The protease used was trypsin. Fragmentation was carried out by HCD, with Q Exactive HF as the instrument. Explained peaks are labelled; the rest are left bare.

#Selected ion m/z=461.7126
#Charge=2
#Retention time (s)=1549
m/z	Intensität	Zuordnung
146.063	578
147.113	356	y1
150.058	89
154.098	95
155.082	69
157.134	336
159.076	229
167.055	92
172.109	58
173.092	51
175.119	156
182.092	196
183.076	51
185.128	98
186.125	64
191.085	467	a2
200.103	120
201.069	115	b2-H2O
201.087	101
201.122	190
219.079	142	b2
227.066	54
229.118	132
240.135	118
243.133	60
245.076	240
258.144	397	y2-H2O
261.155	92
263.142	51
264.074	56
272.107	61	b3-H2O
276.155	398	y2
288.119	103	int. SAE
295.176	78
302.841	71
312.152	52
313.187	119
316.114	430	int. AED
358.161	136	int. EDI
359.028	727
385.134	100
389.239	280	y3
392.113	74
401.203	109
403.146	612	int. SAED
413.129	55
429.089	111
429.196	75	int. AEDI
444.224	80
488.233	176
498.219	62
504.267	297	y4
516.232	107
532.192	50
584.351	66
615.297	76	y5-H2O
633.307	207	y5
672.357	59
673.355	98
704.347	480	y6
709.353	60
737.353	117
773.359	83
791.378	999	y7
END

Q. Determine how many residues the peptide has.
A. Its length is 8 residues.

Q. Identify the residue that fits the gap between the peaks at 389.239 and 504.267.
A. Taking the difference yields 115.028, in agreement with aspartate (D), residue mass 115.027.

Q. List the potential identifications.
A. MSAEDIEK
Reliability: confident